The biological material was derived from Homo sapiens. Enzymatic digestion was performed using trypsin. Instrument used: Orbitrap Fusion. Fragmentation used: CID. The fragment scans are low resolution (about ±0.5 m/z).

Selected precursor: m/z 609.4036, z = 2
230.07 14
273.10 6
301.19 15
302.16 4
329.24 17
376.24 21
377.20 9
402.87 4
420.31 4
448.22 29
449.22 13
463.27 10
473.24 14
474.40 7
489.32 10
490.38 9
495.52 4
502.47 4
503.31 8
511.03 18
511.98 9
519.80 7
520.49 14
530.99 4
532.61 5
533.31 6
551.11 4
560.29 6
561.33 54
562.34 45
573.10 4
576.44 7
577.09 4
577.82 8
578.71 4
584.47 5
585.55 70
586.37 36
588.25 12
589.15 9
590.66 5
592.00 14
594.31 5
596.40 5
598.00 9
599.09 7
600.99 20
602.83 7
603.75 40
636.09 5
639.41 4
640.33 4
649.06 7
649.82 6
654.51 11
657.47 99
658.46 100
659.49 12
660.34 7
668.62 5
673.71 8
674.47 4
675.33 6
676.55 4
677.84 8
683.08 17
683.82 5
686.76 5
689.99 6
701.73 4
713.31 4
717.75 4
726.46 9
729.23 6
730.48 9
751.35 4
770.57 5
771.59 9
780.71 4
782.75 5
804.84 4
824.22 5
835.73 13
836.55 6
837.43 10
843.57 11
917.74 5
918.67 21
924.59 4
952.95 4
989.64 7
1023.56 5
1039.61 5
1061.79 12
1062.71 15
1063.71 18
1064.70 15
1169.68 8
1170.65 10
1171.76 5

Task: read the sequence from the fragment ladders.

With m/z 609.4036 and charge 2+, the precursor has a neutral mass of 1216.793 Da.

From the C-terminus, the y series, with water plus one proton (19.018) as its origin:
y1 376.24: +357.22 = K(+229.16)
y2 489.32: +113.08 = L/I
y3 560.29: +70.97 = A
y4 657.47: +97.18 = P
y5 770.57: +113.10 = L/I
The gap from the last y ion to the whole peptide (MH+) is 447.23, which corresponds to a mass that would fit A + F, or A + M(+15.99), or M + S, after taking off the terminal +229.16

With a proton (1.007) as the starting point, the b ladder from the N-terminus reads:
b1 301.19: +300.18 = A with the terminal +229.16
b2 448.22: +147.03 = F
b3 561.33: +113.11 = L/I
b4 658.46: +97.13 = P
Taking water and the last b ion from MH+ leaves 541.33 = a gap of unknown composition

The matched sequence, (tmt)-AFLPALK(tmt), has a theoretical mass of 1216.795 Da. The masses do not tell L from I, so that choice is not read from the ladders.

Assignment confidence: confident, 98%
Ion assignments:
a1: 273.10
b1: 301.19
y4 2+: 329.24
y1: 376.24
a2: 420.31
b2: 448.22
y2: 489.32
a3: 533.31
y3: 560.29
b3: 561.33
y4-H2O: 639.41
y4: 657.47
b4: 658.46
b4 iso1: 659.49
y5: 770.57